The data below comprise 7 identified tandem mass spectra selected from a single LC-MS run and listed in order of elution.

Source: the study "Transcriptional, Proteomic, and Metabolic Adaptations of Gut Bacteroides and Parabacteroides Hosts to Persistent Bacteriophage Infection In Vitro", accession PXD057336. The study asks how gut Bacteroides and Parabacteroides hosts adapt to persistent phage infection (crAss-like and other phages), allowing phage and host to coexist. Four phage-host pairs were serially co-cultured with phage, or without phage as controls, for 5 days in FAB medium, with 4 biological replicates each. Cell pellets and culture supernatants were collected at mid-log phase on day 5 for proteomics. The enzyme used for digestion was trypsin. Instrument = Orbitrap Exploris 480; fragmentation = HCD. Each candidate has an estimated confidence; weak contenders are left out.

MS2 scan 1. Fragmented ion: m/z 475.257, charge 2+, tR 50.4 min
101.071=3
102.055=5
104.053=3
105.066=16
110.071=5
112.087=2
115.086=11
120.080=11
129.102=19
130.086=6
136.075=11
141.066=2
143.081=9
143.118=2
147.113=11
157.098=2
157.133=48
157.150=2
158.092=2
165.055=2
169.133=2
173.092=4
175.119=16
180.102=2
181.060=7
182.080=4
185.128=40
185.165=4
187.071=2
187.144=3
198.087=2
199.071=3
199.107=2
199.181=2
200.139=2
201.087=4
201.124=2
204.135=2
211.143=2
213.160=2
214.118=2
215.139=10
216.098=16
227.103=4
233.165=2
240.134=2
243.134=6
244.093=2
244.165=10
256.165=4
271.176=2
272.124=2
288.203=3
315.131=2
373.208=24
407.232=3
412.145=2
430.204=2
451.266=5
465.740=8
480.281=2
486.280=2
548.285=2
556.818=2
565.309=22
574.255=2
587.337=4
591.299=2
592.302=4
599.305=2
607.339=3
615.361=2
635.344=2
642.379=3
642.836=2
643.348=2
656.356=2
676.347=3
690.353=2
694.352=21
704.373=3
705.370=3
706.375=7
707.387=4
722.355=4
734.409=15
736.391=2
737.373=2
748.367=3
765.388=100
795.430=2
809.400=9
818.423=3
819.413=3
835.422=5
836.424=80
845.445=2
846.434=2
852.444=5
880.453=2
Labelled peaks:
102.055  immonium E
112.087  immonium R-NH3
115.086  int. AA-CO
136.075  immonium Y
143.081  int. AA
157.133  a2
158.092  y1-NH3
173.092  int. AE-CO
175.119  y1
185.128  b2
201.087  int. AE
216.098  int. EN-CO
244.093  int. EN
256.165  b3
271.176  y2-NH3
272.124  int. AAE
288.203  y2
315.131  int. AEN
451.266  y3
548.285  y4-NH3
565.309  y4
676.347  y5-H2O
694.352  y5
748.367  y6-NH3
765.388  y6
818.423  y7-H2O
836.424  y7
Candidate peptides:
#1 IAAENYLR | near certain
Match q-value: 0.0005

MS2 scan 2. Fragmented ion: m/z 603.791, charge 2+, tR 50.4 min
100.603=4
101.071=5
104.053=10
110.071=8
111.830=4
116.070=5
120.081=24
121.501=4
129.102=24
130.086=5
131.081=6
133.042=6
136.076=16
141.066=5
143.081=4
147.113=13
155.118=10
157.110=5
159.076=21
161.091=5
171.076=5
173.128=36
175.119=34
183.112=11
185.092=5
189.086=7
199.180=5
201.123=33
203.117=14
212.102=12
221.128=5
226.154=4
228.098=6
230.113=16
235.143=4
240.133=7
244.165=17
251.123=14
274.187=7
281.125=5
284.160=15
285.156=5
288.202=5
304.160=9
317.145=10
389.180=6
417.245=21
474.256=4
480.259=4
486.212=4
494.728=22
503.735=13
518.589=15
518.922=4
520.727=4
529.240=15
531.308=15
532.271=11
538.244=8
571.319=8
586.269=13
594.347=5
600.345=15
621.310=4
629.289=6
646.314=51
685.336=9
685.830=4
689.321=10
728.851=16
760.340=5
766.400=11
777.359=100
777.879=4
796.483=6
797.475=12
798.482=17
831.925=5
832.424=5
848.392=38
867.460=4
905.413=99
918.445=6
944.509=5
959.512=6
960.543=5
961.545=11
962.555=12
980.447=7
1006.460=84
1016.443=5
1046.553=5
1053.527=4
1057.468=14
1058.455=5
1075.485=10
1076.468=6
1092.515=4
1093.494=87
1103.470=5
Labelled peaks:
104.053  immonium M
131.081  int. TG-CO
141.066  int. TG-H2O
157.110  y1-H2O
159.076  int. TG
161.091  int. ST-CO
171.076  int. ST-H2O
173.128  a2
175.119  y1
183.112  b2-H2O
189.086  int. ST
201.123  b2
212.102  int. TGA-H2O
230.113  int. TGA
284.160  b3-H2O
304.160  y2
317.145  int. STGA
389.180  y6(2+)
417.245  y3
494.728  y9-H2O(2+)
503.735  y9(2+)
532.271  y4
538.244  y10-H2O(2+)
629.289  y5-NH3
646.314  y5
777.359  y6
848.392  y7
905.413  y8
1006.460  y9
1075.485  y10-H2O
1076.468  y10-NH3
1093.494  y10
Candidate peptides:
#1 ISTGAMNDLER | near certain
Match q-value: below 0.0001

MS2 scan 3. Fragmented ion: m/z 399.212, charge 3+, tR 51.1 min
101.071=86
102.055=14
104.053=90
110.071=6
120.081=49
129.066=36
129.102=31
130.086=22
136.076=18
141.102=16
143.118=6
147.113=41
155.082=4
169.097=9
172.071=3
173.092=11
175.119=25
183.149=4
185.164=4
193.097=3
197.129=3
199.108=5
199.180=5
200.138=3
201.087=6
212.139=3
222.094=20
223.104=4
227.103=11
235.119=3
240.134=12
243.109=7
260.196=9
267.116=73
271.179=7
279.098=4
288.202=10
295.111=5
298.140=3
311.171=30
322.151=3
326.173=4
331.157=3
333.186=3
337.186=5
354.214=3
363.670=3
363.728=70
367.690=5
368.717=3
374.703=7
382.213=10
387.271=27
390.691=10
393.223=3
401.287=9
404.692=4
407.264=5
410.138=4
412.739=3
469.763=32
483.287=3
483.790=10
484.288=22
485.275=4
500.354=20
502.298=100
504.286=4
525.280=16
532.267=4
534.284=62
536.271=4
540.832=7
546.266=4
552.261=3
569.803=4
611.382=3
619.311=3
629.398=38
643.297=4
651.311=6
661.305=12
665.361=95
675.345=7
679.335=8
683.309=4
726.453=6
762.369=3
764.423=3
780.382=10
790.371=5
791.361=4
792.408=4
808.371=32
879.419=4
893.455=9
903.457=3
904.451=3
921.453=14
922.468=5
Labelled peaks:
101.071  a2
102.055  immonium E
120.081  immonium F
129.066  b2
129.102  y1-H2O
130.086  y1-NH3
147.113  y1
260.196  y2
407.264  y3
412.739  y6(2+)
469.763  y7(2+)
504.286  y4-NH3
525.280  y8-H2O(2+)
534.284  y8(2+)
569.803  y9(2+)
Candidate peptides:
#1 GAENRFNFIK | near certain
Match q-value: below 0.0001
From protein: Elongation factor G (DWX27_15790, A0A3E4KYX4)
Likely also present: APEVILR (2+, m/z 399.25): b2 169.097, y1 175.119, y2 288.202, b3 298.140, y3 401.287, y4 500.354, y5 629.398, y6 726.453

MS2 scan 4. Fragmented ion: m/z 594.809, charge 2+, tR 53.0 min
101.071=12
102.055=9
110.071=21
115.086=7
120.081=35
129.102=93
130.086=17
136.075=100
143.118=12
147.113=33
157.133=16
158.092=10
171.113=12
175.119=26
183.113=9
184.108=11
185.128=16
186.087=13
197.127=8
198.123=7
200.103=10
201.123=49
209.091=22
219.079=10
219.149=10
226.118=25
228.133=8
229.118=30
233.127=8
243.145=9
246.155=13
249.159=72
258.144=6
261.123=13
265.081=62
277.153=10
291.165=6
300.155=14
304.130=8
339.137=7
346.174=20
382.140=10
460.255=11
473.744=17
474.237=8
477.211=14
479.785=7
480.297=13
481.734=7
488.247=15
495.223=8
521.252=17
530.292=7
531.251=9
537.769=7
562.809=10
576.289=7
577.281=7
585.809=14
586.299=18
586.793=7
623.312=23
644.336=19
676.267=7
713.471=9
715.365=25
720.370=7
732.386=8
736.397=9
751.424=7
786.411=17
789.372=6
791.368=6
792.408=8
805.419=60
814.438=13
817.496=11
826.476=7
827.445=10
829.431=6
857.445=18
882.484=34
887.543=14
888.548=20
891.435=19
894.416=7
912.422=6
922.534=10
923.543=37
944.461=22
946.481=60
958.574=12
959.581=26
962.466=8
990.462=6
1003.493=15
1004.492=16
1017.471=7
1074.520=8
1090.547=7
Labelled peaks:
157.133  a2
158.092  y1-NH3
175.119  y1
185.128  b2
474.237  b5
488.247  y4
562.809  precursor-CH4SO(2+)
644.336  y6
715.365  y7
786.411  y8
857.445  y9
1004.492  y10
Candidate peptides:
#1 LAM(ox)AAAGVPTDR | very likely
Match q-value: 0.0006

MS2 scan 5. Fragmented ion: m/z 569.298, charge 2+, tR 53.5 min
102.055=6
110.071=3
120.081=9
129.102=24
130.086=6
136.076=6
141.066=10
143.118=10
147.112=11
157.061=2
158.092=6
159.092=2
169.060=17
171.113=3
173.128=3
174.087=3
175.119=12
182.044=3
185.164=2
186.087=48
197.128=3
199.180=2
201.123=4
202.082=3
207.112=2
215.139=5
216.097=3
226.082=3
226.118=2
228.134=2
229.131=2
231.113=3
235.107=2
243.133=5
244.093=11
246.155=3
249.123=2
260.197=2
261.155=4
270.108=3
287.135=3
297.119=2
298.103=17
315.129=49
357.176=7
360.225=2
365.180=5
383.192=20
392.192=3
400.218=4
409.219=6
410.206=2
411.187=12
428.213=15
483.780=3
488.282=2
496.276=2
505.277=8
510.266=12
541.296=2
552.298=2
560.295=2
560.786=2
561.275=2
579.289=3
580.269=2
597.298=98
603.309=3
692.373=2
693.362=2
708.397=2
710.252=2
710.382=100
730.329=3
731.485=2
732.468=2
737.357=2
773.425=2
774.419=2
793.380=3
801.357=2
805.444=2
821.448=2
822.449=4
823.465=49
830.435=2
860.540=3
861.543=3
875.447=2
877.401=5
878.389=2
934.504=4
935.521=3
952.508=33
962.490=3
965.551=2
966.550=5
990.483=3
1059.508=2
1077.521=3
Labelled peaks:
102.055  immonium E
136.076  immonium Y
158.092  a2
169.060  b2-NH3
173.128  int. IS-CO
175.119  y1
186.087  b2
201.123  int. IS
207.112  int. YA-CO
215.139  int. EL-CO
216.097  int. NE-CO
226.082  int. NE-H2O
229.131  y2-NH3
235.107  int. YA
243.133  int. EL
244.093  int. NE
246.155  y2
287.135  a3
297.119  b3-H2O
298.103  b3-NH3
315.129  b3
357.176  int. NEL
392.192  y3-NH3
400.218  a4
409.219  y3
410.206  b4-H2O
411.187  b4-NH3
428.213  b4
510.266  y4
541.296  b5
560.295  precursor-H2O(2+)
560.786  precursor-NH3(2+)
579.289  y5-H2O
580.269  y5-NH3
597.298  y5
692.373  y6-H2O
693.362  y6-NH3
710.382  y6
823.465  y7
934.504  y8-H2O
952.508  y8
Candidate peptides:
#1 ANELISTYAR | near certain
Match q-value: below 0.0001
Likely also present: EFNEEVKNIDGAVNK (3+, m/z 569.28): y1 147.112, y2 261.155, y3 360.225, y5 488.282, y6 603.309, y8 830.435

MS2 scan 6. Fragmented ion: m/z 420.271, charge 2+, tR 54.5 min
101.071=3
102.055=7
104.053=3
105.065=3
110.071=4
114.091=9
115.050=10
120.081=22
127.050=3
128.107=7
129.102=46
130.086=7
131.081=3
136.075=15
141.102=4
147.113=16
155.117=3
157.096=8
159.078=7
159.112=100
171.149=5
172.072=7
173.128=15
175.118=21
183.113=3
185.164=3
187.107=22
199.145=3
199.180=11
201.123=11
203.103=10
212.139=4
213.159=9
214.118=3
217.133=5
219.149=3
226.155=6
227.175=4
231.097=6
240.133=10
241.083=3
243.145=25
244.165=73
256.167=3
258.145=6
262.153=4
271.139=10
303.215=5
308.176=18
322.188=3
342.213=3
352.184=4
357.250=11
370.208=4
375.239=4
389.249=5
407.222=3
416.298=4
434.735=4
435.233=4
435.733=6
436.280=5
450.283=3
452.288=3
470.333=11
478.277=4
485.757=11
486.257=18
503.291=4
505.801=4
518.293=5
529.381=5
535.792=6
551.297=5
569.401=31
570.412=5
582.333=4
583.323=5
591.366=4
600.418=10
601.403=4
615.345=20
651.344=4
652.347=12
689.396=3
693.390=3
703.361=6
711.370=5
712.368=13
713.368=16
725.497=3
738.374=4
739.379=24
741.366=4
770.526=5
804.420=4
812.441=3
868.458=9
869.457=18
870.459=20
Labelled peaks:
115.050  b2
129.102  y1-H2O
130.086  y1-NH3
147.113  y1
172.072  b3
226.155  y2-H2O
243.145  a4
244.165  y2
271.139  b4
342.213  a5
357.250  y3
370.208  b5
470.333  y4
569.401  y5
725.497  y7
Candidate peptides:
#1 GGGVVIIPK | near certain
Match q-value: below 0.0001
Likely also present: TEEEGLALLRK (3+, m/z 420.24): b2 231.097, y2 303.215, y3 416.298, y4 529.381, y5 600.418, y7 770.526

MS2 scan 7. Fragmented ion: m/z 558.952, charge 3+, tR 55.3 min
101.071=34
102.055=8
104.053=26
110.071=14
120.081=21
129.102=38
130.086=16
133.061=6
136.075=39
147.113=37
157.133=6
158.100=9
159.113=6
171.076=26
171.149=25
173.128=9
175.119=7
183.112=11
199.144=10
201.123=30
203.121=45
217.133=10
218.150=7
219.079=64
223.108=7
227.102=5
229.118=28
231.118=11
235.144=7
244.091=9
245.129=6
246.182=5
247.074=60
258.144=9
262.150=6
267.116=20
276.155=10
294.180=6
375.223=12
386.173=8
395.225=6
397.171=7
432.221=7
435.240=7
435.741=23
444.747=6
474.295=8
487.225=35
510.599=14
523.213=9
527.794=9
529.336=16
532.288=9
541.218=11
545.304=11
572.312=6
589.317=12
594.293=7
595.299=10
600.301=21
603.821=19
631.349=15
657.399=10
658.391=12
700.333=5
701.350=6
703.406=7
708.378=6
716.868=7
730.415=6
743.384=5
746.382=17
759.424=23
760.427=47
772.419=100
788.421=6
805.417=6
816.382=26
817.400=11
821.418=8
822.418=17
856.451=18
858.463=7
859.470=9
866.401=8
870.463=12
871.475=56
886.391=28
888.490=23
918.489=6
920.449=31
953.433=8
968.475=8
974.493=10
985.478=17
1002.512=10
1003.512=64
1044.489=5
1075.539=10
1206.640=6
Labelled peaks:
110.071  immonium H
120.081  immonium F
129.102  y1-H2O
130.086  y1-NH3
147.113  y1
294.180  y2
386.173  b3
395.225  y3
487.225  b4
532.288  y4
572.312  a5
600.301  b5
631.349  y5
701.350  b6
746.382  y6
816.382  b7
859.470  y7
974.493  y8
1044.489  b9
1075.539  y9
Candidate peptides:
#1 RNDTITDLDVHTFK | near certain
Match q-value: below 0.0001
Likely also present: IDQGIDVVEK (2+, m/z 558.30): b2 229.118, y2 276.155, y3 375.223, y5 589.317, y7 759.424, y9 1002.512